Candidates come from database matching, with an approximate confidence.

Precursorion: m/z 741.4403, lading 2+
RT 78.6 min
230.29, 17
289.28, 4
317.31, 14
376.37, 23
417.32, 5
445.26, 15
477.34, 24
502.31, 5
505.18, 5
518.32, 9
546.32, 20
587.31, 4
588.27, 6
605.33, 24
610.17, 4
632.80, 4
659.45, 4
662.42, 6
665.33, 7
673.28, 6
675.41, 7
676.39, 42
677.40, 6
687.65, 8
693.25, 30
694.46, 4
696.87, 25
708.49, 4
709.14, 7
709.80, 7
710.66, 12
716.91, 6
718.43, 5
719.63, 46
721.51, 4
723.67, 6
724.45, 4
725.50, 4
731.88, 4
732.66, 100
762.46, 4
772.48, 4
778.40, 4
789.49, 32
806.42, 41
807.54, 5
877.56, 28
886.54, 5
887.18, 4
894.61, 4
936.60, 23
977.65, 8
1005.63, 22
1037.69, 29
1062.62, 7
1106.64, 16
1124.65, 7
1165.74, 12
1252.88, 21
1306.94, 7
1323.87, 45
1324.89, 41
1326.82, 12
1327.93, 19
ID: (+229.16)-SQTFLAQTK(+229.16) 0.99
Elemental formula: C61[13C]8H114N14[15N]2O19
Calculated monoisotopic mass: 1480.8655 Da
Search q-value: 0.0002
Protein: Uncharacterized protein (PAPYR_1802, A0ABQ8US66)
Location: 2091-2099
Measured neutral mass: 1480.866 Da
Order not fixed by the main ion series: none
Peak annotations:
  289.28 a1
  317.31 b1
  376.37 y1
  417.32 a2
  445.26 b2
  477.34 y2
  518.32 a3
  546.32 b3
  587.31 y3-H2O
  605.33 y3
  659.45 y4-NH3
  675.41 b4-H2O
  676.39 y4
  677.40 y4+i
  693.25 b4
  732.66 precursor-H2O(2+)
  772.48 y5-NH3
  789.49 y5
  806.42 b5
  807.54 b5+i
  877.56 b6
  936.60 y6
  1005.63 b7
  1037.69 y7
  1106.64 b8
  1165.74 y8

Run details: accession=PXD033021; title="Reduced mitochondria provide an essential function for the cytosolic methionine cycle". In terms of species, the sample is from Paratrimastix pyriformis. Proteins were proteolysed with trypsin. The instrument was Orbitrap Fusion, and the fragmentation method was CID. Low-resolution MS/MS; allow 0.5 m/z on fragment masses.